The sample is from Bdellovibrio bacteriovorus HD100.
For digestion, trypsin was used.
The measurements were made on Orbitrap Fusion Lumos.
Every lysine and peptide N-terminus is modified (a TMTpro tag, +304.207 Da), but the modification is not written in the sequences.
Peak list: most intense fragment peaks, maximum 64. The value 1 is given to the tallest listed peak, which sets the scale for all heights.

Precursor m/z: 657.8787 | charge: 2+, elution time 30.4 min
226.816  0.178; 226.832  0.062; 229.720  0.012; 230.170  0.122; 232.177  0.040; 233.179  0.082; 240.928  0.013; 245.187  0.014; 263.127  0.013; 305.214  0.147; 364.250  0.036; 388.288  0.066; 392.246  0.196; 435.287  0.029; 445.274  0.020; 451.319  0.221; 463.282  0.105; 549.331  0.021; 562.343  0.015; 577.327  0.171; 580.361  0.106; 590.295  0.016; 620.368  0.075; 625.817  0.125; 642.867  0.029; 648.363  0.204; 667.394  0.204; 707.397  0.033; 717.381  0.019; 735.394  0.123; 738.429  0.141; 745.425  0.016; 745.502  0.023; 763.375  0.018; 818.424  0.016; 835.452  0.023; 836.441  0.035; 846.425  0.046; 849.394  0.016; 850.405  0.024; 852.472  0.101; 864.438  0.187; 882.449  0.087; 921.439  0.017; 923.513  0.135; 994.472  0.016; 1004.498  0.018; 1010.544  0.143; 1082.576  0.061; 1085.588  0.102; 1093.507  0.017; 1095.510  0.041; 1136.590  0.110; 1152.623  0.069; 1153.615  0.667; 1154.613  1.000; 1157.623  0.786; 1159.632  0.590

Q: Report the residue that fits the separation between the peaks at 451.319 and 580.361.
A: With a residue mass of 129.043, glutamate (E) matches the gap of 129.042.

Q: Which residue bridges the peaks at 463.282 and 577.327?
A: The spacing of 114.045 matches asparagine (N), whose residue mass is 114.043.

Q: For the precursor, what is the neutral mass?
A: By the relation M = (m/z − 1.00728) × 2, M is 1313.743 Da.

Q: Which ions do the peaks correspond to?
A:
* 451.319 = y1 +K
* 580.361 = y2 +E
* 667.394 = y3 +S
* 738.429 = y4 +A
* 852.472 = y5 +N
* 923.513 = y6 +A
* 392.246 = b1 +S
* 463.282 = b2 +A
* 577.327 = b3 +N
* 648.363 = b4 +A
* 735.394 = b5 +S
* 864.438 = b6 +E
* 835.452 = y5-NH3
* 445.274 = b2-H2O
* 717.381 = b5-H2O
* 846.425 = b6-H2O
* 364.250 = a1
* 435.287 = a2
* 549.331 = a3
* 620.368 = a4
* 707.397 = a5
* 836.441 = a6
* 305.214 = cleaved tag

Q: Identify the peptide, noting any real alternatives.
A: SANASEK
P(correct): 0.99